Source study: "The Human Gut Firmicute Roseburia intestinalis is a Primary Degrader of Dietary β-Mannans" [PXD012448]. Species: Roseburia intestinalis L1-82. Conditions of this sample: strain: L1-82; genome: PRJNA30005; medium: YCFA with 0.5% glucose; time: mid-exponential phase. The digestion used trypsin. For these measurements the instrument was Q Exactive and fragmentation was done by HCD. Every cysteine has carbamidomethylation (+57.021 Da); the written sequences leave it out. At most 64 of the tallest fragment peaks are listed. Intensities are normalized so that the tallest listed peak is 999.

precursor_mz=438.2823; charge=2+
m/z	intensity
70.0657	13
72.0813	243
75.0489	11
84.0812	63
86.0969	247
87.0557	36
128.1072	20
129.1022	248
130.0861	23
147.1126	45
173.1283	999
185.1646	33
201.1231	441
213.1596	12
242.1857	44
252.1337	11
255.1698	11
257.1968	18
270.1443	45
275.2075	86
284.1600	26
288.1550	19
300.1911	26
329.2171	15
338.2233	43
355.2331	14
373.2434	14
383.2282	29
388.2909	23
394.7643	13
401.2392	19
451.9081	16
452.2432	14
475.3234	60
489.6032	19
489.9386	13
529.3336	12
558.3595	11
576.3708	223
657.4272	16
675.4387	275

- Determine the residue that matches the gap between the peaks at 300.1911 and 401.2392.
  For a gap of 101.0481, the match is threonine (T), with residue mass 101.0477.

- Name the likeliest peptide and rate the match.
  SLVTSLKK
Match confidence: 99%
Alternative assignments: n/a

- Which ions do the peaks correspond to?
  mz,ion
147.1126,y1
275.2075,y2
388.2909,y3
475.3234,y4
576.3708,y5
675.4387,y6
338.2233,y6++
394.7643,y7++
201.1231,b2
300.1911,b3
401.2392,b4
129.1022,y1-H2O
130.0861,y1-NH3
257.1968,y2-H2O
558.3595,y5-H2O
657.4272,y6-H2O
329.2171,y6-H2O++
383.2282,b4-H2O
173.1283,a2
373.2434,a4
185.1646,int(LV-CO)
213.1596,int(LV)
242.1857,int(LK)
270.1443,int(VTS-H2O)
288.1550,int(VTS)
72.0813,immonium V
84.0812,immonium K-NH3
86.0969,immonium L/I

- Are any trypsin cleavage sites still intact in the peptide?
  1 in total, after K7.

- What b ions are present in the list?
  b2, b3 and b4.